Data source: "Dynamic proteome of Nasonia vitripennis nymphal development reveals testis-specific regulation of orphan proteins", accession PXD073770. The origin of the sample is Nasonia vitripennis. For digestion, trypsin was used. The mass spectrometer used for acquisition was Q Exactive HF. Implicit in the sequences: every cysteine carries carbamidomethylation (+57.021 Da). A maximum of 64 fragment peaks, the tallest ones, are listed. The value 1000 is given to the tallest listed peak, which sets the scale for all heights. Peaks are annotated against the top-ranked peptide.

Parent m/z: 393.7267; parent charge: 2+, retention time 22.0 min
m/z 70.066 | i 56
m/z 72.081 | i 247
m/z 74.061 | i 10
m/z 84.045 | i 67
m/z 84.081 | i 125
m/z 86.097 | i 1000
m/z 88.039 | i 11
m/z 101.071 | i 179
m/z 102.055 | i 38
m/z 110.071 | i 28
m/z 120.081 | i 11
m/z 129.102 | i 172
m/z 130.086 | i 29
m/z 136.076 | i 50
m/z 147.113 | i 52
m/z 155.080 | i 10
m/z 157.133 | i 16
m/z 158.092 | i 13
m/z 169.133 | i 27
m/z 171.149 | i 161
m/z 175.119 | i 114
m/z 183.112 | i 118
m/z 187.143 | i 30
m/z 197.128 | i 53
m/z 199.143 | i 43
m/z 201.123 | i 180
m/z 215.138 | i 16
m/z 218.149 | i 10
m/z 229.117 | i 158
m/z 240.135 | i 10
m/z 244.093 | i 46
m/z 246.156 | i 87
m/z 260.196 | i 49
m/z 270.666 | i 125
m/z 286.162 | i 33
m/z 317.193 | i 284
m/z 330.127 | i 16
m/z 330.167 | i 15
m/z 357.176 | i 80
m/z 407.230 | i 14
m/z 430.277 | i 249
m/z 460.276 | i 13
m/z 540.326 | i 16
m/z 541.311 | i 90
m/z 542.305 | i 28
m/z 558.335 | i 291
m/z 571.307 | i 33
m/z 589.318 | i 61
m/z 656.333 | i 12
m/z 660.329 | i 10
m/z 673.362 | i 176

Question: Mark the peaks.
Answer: imm(Q-NH3) 84.05 | imm(L/I) 86.10 | imm(D) 88.04 | imm(Q) 101.07 | y_1-NH3+ 158.09 | y_1+ 175.12 | a_2+ 201.12 | b_2+ 229.12 | internal DQ 244.09 | y_2+ 246.16 | y_3+ 317.19 | b_3+ 357.18 | y_4+ 430.28 | y_5-NH3+ 541.31 | y_5+ 558.34 | y_6-NH3+ 656.33 | y_6+ 673.36

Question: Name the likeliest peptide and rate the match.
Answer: LDQLAAR (confidence 99%)

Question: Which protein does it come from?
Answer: Spectrin beta chain (A0A7M7QIP2), residues 416 to 422 (not unique: other genes encoding it, 8).

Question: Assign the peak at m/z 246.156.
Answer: Peak m/z 246.156 -> y_2+: the last 2 residues (AR), charge 1+.

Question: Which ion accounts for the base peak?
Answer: Ion imm(L/I) is the peak at m/z 86.097: the immonium ion of leucine or isoleucine.

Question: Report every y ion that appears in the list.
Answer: y1, y2, y3, y4, y5 and y6.